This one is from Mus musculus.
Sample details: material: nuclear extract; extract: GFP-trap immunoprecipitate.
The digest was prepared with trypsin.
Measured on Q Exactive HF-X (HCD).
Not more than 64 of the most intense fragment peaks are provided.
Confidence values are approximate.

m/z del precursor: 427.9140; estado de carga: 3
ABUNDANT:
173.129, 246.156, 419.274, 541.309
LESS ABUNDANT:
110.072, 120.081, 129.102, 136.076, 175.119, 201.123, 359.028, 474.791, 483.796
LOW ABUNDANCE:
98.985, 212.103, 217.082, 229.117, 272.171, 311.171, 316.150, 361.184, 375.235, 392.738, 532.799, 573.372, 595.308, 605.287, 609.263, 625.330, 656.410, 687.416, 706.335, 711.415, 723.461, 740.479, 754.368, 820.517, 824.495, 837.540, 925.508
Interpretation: SLDEPALKRPR
Probability correct: 99%
Modifications: none | Precursor error: +0.1 ppm | From protein: Mediator of RNA polymerase II transcription subunit 16 (Med16, Q6PGF3) | Measured neutral mass: 1280.720 Da
Peak assignments:
m/z 175.12: y1+ +R
m/z 272.17: y2+ +P
m/z 837.54: y7+
m/z 419.27: y7++
m/z 483.80: y8++ +E
m/z 541.31: y9++ +D
m/z 201.12: b2+ +SL
m/z 316.15: b3+ +D
m/z 723.46: y6-NH3+
m/z 820.52: y7-NH3+
m/z 474.79: y8-H2O++
m/z 532.80: y9-NH3++
m/z 173.13: a2+
m/z 229.12: LD internal